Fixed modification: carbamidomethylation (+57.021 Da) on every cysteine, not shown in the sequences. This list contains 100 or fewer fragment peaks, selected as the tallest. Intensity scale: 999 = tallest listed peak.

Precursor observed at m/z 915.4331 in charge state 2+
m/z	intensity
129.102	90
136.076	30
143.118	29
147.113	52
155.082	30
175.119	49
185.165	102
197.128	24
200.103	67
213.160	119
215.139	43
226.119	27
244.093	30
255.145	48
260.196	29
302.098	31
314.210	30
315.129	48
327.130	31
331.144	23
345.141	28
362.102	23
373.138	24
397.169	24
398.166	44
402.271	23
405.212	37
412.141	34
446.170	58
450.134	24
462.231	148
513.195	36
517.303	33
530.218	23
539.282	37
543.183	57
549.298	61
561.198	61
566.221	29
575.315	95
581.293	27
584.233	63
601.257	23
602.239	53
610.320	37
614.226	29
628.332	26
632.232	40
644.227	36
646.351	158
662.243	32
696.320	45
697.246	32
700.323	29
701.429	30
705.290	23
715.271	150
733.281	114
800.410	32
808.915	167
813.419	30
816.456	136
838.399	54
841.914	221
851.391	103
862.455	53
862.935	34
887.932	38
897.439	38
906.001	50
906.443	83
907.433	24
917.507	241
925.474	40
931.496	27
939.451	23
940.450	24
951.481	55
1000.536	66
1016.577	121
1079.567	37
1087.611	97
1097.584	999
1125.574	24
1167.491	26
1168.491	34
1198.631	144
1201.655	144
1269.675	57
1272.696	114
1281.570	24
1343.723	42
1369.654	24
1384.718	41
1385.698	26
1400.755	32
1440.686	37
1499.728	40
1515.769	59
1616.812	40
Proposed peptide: AGAMDDATPPSDAIDAALK
Conf.: firm
Modifications: none
Formula: C76H124N20O30S
Intensity explained: 43%
Backbone bonds with an ion: 14 of 18
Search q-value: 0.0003
Order taken from the database: A1-G2, P10-S11, A13-I14
Labelled peaks:
1097.584 → y11+
715.271 → b8-H2O+
1198.631 → y12+
816.456 → y8+
733.281 → b8+
851.391 → y17++
129.102 → y1-H2O+
906.443 → parent-H2O++
200.103 → b3+
1000.536 → y10+
549.298 → y11++
561.198 → b6+
446.170 → b5+
1269.675 → y13+
543.183 → b6-H2O+
147.113 → y1+
1384.718 → y14+
1499.728 → y15+
632.232 → b7+
1079.567 → y11-H2O+
517.303 → y5+
302.098 → DDA internal
314.210 → y3-NH3+
701.429 → y7+
260.196 → y2+
614.226 → b7-H2O+
581.293 → PPSDAI internal
397.169 → PPSD internal
362.102 → MDD internal
331.144 → b4+
402.271 → y4+
705.290 → a8+

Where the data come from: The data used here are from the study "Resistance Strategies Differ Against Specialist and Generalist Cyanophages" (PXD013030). Recorded for this sample: organism: Synechococcus; treatment: cyanophage infection. Peptides were generated by digestion with trypsin. The instrument in this experiment was Q Exactive; ions were fragmented by HCD.